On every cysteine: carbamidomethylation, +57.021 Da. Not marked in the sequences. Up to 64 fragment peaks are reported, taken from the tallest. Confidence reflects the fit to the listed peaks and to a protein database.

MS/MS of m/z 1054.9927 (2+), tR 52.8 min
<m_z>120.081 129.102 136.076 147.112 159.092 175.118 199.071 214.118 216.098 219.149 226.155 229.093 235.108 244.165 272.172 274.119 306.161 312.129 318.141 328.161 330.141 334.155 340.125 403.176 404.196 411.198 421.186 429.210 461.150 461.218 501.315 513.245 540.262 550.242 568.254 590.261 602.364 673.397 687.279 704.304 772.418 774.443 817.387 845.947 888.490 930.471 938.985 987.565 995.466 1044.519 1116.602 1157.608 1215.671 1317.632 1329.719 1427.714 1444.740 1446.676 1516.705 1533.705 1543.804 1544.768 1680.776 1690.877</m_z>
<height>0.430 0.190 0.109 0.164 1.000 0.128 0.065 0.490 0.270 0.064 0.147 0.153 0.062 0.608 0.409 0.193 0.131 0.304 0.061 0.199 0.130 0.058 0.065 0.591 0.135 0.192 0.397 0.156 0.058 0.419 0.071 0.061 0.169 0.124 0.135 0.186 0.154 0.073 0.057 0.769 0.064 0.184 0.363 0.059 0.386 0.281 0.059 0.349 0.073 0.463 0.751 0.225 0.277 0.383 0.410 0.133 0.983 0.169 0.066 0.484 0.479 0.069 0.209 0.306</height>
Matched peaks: 147.112: y1, 244.165: y2, 404.196: y3, 461.218: y4, 590.261: y5, 704.304: y6, 817.387: y7, 930.471: y8, 1044.519: y9, 1157.608: y10, 1317.632: y11, 1446.676: y12, 1533.705: y13, 1680.776: y14, 214.118: b2, 328.161: b3, 429.210: b4, 129.102: y1-H2O, 226.155: y2-H2O, 687.279: y6-NH3, 411.198: b4-H2O, 312.129: internal-NNT-H2O, 330.141: internal-NNT, 120.081: imm. F
Hits:
  VNNTFSECLNLINEGCPK (confidence 99%)
Molecular formula: C88H141N25O31S2 | Share of listed intensity explained: 44% | Cleavages seen: 16 of 17 | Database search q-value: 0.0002 | Source protein: Cytoskeleton-associated protein 2 (CKAP2, Q8WWK9) | Organism: Homo sapiens | Order not fixed by the main ion series: V1-N2

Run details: The biological source of the sample is Homo sapiens. Sample conditions: strain: HEK293T; material: cells; genotype: Flag empty vector; treatment: pull-down control (Flag empty vector); extract: anti-Flag immunoprecipitate. The protease used was trypsin. Fragmentation: HCD; instrument: Q Exactive.